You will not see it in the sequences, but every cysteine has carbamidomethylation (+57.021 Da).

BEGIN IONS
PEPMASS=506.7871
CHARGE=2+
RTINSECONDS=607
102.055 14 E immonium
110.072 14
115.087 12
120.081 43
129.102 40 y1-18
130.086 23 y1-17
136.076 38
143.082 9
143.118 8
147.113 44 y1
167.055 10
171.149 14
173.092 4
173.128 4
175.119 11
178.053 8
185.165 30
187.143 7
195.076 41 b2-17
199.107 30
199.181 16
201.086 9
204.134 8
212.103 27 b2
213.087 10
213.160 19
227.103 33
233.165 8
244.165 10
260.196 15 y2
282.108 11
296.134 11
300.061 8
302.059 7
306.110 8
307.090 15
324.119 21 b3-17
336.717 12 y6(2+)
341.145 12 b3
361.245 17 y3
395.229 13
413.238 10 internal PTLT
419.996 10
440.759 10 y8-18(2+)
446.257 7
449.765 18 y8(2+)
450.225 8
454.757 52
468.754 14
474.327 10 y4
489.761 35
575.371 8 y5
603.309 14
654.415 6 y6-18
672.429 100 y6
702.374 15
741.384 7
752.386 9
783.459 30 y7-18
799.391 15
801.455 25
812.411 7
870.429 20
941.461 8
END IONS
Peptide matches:
#1 NPEPTLTIK	99%
PTMs: none | Formula: C45H77N11O15 | Monoisotopic mass: 1011.5601 Da | Precursor mass error: -0.4 ppm | Share of listed intensity explained: 41% | Bond coverage: 8 of 8 | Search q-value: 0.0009 | Taxon: Dictyostelium discoideum | Measured neutral mass: 1011.560 Da

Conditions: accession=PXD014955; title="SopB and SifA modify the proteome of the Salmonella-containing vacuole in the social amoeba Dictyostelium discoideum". The study's record names Dictyostelium discoideum and Salmonella enterica subsp. enterica serovar Typhimurium str. 14028S. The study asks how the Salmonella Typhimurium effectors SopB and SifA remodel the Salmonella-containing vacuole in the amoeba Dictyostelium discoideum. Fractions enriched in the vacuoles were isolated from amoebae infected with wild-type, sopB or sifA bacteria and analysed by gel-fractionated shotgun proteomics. Sample conditions: fraction: gel slice 2. The proteins underwent trypsin digestion. Note that the data were acquired on Q Exactive with HCD fragmentation.